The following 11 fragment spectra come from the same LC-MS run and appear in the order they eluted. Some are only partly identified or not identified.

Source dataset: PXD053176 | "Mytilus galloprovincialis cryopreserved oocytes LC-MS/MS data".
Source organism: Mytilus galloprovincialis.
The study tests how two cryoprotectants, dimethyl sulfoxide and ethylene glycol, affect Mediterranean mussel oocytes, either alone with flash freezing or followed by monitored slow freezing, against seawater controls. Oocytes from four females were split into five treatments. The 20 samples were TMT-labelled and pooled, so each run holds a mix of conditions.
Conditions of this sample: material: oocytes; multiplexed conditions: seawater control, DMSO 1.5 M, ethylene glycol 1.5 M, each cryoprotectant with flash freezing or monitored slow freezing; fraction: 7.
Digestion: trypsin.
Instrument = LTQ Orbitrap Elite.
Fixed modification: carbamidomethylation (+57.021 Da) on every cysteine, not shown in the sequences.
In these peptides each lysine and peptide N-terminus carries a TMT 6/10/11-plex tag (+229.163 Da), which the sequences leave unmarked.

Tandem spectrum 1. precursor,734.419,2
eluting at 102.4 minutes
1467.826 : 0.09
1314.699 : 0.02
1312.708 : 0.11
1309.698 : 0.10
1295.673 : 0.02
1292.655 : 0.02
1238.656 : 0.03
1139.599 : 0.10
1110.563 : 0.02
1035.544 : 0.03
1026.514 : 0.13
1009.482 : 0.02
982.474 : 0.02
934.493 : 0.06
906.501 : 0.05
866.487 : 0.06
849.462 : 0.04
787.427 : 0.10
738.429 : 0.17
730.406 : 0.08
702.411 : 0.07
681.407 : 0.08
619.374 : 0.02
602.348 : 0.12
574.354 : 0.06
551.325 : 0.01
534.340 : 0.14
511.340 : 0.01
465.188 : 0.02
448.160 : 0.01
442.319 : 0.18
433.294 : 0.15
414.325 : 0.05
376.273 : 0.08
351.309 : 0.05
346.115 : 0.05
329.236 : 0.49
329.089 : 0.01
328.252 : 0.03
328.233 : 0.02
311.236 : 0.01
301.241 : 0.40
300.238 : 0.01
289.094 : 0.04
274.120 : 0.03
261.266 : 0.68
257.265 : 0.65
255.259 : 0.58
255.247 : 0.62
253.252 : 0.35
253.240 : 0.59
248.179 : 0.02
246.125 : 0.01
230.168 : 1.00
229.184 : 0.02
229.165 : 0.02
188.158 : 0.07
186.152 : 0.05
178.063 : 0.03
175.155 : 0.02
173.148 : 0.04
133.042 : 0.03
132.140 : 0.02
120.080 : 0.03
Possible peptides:
1. VICQGFTGK (almost certain, 99%)
Peak labels: 376.27 = y1 +K | 433.29 = y2 +G | 534.34 = y3 +T | 681.41 = y4 +F | 738.43 = y5 +G | 866.49 = y6 +Q | 1026.51 = y7 +C | 1139.60 = y8 +I | 329.24 = b1 +V | 442.32 = b2 +I | 602.35 = b3 +C | 730.41 = b4 +Q | 787.43 = b5 +G | 934.49 = b6 +F | 1035.54 = b7 +T | 849.46 = y6-NH3 | 1009.48 = y7-NH3 | 301.24 = a1 | 414.33 = a2 | 574.35 = a3 | 702.41 = a4 | 906.50 = a6 | 1467.83 = precursor | 346.12 = int CQG | 120.08 = immonium F | 133.04 = immonium C(cam) | 230.17 = tag ion

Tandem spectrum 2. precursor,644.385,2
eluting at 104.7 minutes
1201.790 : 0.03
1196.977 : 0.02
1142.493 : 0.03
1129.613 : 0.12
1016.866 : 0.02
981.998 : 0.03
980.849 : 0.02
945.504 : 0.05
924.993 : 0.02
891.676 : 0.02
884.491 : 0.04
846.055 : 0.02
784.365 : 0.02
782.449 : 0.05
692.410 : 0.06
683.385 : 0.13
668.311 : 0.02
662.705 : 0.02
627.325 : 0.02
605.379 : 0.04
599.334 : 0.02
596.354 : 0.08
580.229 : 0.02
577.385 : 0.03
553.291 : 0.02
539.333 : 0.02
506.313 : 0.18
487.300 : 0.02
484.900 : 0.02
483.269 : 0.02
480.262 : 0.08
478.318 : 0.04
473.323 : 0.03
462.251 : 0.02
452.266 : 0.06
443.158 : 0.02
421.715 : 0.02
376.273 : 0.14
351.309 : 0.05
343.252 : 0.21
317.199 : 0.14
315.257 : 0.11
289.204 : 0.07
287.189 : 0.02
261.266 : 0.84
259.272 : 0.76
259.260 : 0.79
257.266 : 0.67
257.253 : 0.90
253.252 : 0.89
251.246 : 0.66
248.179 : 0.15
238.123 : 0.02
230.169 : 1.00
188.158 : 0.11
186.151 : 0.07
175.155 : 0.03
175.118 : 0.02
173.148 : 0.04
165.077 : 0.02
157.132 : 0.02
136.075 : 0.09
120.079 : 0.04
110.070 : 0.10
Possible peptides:
1. LYVSGYK (highly likely, 90%)
Peak labels: 376.27 = y1 +K | 539.33 = y2 +Y | 596.35 = y3 +G | 683.39 = y4 +S | 782.45 = y5 +V | 343.25 = b1 +L | 506.31 = b2 +Y | 605.38 = b3 +V | 692.41 = b4 +S | 315.26 = a1 | 478.32 = a2 | 577.39 = a3 | 136.08 = immonium Y | 230.17 = tag ion

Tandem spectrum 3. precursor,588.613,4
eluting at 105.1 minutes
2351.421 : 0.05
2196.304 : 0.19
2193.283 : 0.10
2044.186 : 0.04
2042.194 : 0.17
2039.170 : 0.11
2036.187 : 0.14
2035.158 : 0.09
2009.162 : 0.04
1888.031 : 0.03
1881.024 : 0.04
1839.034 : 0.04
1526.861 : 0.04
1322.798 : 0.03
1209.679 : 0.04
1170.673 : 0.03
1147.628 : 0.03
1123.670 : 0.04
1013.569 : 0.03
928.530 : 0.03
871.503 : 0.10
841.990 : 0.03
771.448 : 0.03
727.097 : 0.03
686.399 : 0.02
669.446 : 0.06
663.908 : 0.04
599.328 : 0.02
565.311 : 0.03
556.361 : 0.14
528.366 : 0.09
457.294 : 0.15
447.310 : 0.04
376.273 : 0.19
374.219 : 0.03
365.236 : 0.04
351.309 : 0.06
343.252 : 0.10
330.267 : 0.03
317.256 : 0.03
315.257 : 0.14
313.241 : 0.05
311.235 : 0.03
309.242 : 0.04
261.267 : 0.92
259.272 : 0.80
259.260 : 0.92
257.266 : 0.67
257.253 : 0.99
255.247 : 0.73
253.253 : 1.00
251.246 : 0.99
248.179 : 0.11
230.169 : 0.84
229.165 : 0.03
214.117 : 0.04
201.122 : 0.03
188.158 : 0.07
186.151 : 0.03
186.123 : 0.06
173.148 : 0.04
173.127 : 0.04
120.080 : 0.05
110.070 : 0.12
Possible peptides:
1. INVISDKNEFKK (highly likely, 90%)
Peak labels: 376.27 = y1 +K | 1123.67 = y5 | 343.25 = b1 +I | 457.29 = b2 +N | 556.36 = b3 +V | 669.45 = b4 +I | 871.50 = b6 +SD | 315.26 = a1 | 528.37 = a3 | 2351.42 = precursor | 120.08 = immonium F | 230.17 = tag ion

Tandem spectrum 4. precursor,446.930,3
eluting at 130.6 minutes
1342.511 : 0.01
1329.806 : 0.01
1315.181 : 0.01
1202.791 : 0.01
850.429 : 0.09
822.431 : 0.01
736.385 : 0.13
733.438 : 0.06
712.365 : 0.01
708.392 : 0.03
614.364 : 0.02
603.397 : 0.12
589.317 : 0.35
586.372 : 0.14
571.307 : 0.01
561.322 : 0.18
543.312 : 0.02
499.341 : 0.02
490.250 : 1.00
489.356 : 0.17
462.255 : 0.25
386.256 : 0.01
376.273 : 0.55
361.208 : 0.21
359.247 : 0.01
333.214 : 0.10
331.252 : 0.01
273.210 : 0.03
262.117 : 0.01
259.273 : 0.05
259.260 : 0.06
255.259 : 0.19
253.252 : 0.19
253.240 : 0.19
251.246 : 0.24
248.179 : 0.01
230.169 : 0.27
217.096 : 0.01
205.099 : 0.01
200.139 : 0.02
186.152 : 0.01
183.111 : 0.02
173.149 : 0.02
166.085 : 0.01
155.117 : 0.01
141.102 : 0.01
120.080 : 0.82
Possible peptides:
1. MEVFNIK (almost certain, 99%)
Peak labels: 376.27 = y1 +K | 489.36 = y2 +I | 603.40 = y3 +N | 361.21 = b1 +M | 490.25 = b2 +E | 589.32 = b3 +V | 736.39 = b4 +F | 850.43 = b5 +N | 359.25 = y1-NH3 | 586.37 = y3-NH3 | 733.44 = y4-NH3 | 571.31 = b3-H2O | 333.21 = a1 | 462.26 = a2 | 561.32 = a3 | 708.39 = a4 | 822.43 = a5 | 262.12 = int FN | 120.08 = immonium F | 230.17 = tag ion

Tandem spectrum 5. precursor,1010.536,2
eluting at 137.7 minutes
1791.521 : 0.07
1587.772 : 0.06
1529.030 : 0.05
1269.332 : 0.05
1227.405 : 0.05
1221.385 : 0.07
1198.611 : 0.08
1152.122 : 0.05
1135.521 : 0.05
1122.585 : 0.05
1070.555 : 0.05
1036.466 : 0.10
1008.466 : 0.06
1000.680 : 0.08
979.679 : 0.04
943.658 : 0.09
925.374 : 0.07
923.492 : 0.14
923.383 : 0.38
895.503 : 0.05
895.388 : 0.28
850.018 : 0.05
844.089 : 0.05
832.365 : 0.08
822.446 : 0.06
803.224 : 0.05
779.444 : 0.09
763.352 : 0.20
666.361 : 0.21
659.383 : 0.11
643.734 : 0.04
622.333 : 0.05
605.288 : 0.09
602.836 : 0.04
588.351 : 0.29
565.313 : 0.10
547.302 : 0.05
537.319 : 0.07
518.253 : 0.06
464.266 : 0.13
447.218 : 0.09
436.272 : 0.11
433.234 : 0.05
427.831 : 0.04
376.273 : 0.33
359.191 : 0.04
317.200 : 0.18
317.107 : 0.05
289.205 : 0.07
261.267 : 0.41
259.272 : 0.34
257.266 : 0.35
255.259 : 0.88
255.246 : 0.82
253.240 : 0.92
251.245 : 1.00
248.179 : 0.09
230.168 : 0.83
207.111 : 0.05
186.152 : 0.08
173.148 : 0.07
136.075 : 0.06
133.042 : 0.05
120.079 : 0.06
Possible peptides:
1. SFTTIGSFQYAPDK (almost certain, 99%)
Peak labels: 376.27 = y1 +K | 588.35 = y3 +PD | 659.38 = y4 +A | 822.45 = y5 +Y | 317.20 = b1 +S | 464.27 = b2 +F | 565.31 = b3 +T | 666.36 = b4 +T | 779.44 = b5 +I | 923.49 = b7 +GS | 1070.56 = b8 +F | 1198.61 = b9 +Q | 547.30 = b3-H2O | 289.21 = a1 | 436.27 = a2 | 537.32 = a3 | 895.50 = a7 | 359.19 = int TIGS | 120.08 = immonium F | 136.08 = immonium Y | 230.17 = tag ion

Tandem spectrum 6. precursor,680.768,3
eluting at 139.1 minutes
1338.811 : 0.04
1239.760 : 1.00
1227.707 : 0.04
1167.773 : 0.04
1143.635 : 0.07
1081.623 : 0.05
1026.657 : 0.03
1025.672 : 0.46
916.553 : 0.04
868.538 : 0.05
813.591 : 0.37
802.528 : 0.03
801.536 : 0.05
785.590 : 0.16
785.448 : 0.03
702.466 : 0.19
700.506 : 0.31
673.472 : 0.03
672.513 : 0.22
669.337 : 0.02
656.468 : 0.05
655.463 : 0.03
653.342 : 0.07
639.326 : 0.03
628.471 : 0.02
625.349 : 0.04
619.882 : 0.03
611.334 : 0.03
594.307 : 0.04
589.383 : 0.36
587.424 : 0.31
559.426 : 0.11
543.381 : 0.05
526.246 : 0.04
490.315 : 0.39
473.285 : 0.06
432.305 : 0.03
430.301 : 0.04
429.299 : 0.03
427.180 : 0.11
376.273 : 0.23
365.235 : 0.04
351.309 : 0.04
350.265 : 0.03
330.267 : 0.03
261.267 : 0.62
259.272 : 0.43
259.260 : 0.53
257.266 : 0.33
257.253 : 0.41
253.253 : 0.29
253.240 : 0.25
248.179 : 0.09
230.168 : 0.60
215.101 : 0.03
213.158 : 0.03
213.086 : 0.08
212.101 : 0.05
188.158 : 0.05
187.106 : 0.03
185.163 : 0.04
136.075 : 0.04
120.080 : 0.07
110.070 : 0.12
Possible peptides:
1. KILPDVDVLVNK (almost certain, 99%)
Peak labels: 376.27 = y1 +K | 490.32 = y2 +N | 589.38 = y3 +V | 702.47 = y4 +L | 801.54 = y5 +V | 916.55 = y6 +D | 1227.71 = y9 +PDV | 587.42 = b1 +K | 700.51 = b2 +I | 813.59 = b3 +L | 1025.67 = b5 +PD | 1239.76 = b7 +VD | 473.29 = y2-NH3 | 559.43 = a1 | 672.51 = a2 | 785.59 = a3 | 185.16 = int VL-CO | 187.11 = int DV-CO | 213.09 = int PD | 213.16 = int VL | 215.10 = int DV | 427.18 = int PDVD | 526.25 = int PDVDV | 230.17 = tag ion

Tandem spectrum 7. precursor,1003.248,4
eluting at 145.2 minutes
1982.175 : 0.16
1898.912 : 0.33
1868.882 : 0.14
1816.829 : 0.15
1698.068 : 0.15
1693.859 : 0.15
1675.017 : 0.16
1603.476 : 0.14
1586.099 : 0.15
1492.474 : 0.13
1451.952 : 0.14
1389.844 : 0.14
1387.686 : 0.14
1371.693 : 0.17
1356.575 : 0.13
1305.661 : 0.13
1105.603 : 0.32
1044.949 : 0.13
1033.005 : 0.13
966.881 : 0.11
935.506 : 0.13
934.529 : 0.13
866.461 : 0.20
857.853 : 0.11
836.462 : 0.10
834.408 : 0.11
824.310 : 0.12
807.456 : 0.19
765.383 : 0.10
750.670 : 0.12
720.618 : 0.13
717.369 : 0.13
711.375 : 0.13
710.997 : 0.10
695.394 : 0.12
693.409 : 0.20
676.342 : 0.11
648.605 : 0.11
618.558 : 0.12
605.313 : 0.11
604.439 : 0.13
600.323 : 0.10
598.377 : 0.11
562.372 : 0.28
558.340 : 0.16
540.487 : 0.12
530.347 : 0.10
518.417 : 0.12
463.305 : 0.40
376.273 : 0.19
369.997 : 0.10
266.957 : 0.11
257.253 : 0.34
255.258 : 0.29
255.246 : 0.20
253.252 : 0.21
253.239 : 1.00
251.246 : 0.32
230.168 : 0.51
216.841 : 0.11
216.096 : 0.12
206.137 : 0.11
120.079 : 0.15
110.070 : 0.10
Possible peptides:
1. SGAIHGNM(ox)HILGYSTNVMEVGFNTEGLQNMVSK (more likely than not, 80%)
2. SGAIHGNMHILGYSTNVM(ox)EVGFNTEGLQNMVSK (less likely, 10%)
Peak labels for the first candidate: 376.27 = y1 +K | 463.31 = y2 +S | 562.37 = y3 +V | 693.41 = y4 +M | 807.46 = y5 +N | 935.51 = y6 +Q | 1105.60 = y8 +GL | 558.34 = b4 | 695.39 = b5 +H | 866.46 = b7 +GN | 717.37 = b12++ | 1898.91 = b16 | 530.35 = a4 | 110.07 = immonium H | 120.08 = immonium F | 230.17 = tag ion

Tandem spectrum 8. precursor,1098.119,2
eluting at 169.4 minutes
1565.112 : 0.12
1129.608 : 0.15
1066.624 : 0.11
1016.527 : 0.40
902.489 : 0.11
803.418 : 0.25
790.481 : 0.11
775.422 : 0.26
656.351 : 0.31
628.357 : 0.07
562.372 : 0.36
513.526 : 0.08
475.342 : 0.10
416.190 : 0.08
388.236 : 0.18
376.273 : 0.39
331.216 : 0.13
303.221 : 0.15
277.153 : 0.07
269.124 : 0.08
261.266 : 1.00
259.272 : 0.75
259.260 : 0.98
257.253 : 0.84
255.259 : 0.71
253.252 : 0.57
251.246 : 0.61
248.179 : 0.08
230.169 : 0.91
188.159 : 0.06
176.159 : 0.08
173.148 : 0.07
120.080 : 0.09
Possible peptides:
1. TGPGNFVNIYLIDSVK (almost certain, 99%)
Peak labels: 376.27 = y1 +K | 475.34 = y2 +V | 562.37 = y3 +S | 790.48 = y5 +ID | 1066.62 = y7 +YL | 331.22 = b1 +T | 388.24 = b2 +G | 656.35 = b5 +PGN | 803.42 = b6 +F | 902.49 = b7 +V | 1016.53 = b8 +N | 1129.61 = b9 +I | 303.22 = a1 | 628.36 = a5 | 775.42 = a6 | 269.12 = int PGN | 416.19 = int PGNF | 120.08 = immonium F | 230.17 = tag ion

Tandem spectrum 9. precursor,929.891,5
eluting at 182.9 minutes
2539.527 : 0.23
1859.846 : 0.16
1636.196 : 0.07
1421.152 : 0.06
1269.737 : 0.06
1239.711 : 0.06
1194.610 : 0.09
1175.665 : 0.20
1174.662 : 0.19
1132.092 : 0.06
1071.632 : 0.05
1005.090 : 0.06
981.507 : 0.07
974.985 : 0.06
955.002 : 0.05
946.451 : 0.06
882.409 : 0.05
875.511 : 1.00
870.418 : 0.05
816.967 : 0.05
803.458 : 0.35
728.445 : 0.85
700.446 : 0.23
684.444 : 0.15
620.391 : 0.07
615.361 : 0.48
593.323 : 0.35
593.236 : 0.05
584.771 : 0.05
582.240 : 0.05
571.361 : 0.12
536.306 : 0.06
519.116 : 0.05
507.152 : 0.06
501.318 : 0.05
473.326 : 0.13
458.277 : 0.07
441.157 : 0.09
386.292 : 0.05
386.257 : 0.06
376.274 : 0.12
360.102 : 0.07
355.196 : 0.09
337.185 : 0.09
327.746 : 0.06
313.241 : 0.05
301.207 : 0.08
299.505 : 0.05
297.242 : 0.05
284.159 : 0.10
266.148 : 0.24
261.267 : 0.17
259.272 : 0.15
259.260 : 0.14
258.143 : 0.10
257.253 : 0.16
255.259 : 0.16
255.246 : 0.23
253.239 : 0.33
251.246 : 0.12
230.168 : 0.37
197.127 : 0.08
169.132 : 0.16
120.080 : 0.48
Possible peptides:
1. ALSGGIFPVSAVLADDEVMLTIKPGEHGSTYGGNPLGCK (highly likely, 90%)
Peak labels: 376.27 = y1 +K | 536.31 = y2 +C | 593.32 = y3 +G | 803.46 = y5 +PL | 1194.61 = y9 | 301.21 = b1 +A | 501.32 = b3 +LS | 615.36 = b5 +GG | 728.45 = b6 +I | 875.51 = b7 +F | 1071.63 = b9 +PV | 386.29 = a2 | 473.33 = a3 | 700.45 = a6 | 169.13 = int PV-CO | 197.13 = int PV | 258.14 = int LSG | 266.15 = int PVS-H2O | 284.16 = int PVS | 355.20 = int PVSA | 360.10 = int DDE | 120.08 = immonium F | 230.17 = tag ion
Likely interfering peptide: LDLIPASALDFPK, charge 2, m/z 929.55; its peaks: 458.28 = b2 | 571.36 = b3 | 620.39 = y3 | 684.44 = b4 | 1174.66 = y9

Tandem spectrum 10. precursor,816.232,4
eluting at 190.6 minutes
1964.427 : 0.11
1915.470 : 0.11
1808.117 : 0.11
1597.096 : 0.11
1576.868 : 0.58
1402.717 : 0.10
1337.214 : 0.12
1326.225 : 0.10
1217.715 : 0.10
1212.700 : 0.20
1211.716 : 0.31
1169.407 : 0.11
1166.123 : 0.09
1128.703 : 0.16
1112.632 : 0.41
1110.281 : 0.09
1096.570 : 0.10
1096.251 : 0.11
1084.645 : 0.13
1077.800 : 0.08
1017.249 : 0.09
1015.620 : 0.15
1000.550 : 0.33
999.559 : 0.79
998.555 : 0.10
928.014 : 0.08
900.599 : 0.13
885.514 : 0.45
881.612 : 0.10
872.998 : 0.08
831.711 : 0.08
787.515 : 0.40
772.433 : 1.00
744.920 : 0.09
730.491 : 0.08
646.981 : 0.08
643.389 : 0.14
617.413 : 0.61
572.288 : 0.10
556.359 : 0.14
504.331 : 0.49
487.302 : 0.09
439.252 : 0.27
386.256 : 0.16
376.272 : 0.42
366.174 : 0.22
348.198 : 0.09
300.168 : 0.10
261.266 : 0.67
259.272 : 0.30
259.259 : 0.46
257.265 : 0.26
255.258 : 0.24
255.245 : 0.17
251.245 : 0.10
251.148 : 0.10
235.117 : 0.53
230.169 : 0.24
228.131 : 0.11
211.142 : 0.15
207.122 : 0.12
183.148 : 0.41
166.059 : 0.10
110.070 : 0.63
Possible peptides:
1. GVLGSEINIVHLDPHLPIIDIGILQK (almost certain, 99%)
Peak labels: 376.27 = y1 +K | 504.33 = y2 +Q | 617.41 = y3 +L | 730.49 = y4 +I | 787.52 = y5 +G | 900.60 = y6 +I | 1015.62 = y7 +D | 1128.70 = y8 +I | 386.26 = b2 +GV | 556.36 = b4 +LG | 643.39 = b5 +S | 772.43 = b6 +E | 885.51 = b7 +I | 999.56 = b8 +N | 1112.63 = b9 +I | 1211.72 = b10 +V | 1576.87 = b13 +HLD | 487.30 = y2-NH3 | 1084.65 = a9 | 183.15 = int LP-CO | 207.12 = int PH-CO | 211.14 = int LP | 228.13 = int IN | 235.12 = int PH | 251.15 = int HL | 348.20 = int PHL | 366.17 = int HLD | 439.25 = int PIID | 110.07 = immonium H | 230.17 = tag ion

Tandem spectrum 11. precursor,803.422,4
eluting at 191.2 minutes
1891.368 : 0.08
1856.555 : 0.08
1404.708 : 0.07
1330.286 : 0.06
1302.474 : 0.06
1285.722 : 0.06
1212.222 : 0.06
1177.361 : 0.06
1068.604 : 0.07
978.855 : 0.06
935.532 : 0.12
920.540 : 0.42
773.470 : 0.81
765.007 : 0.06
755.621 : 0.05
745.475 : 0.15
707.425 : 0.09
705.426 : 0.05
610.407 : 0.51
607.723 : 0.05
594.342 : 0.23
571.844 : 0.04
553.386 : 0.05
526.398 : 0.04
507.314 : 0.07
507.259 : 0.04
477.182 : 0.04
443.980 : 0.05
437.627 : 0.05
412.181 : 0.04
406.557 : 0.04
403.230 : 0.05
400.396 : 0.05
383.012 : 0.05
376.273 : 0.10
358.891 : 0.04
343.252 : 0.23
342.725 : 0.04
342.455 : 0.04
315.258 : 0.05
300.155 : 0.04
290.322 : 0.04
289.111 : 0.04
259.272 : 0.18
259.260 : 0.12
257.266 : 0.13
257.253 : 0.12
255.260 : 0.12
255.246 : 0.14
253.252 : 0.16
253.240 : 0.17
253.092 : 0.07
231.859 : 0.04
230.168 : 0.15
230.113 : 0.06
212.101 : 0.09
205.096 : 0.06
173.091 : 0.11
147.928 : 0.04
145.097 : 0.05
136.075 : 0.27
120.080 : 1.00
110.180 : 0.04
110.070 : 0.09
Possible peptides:
1. LPLGYFFGATAATGELADNHDIISMK (highly likely, 90%)
Peak labels: 376.27 = y1 +K | 507.31 = y2 +M | 594.34 = y3 +S | 707.43 = y4 +I | 935.53 = y6 +DI | 343.25 = b1 +L | 553.39 = b3 +PL | 610.41 = b4 +G | 773.47 = b5 +Y | 920.54 = b6 +F | 315.26 = a1 | 745.48 = a5 | 145.10 = int AT-CO | 173.09 = int AT | 205.10 = int FG | 212.10 = int GAT-H2O | 230.11 = int GAT | 253.09 = int HD | 300.16 = int GEL | 110.07 = immonium H | 120.08 = immonium F | 136.08 = immonium Y | 230.17 = tag ion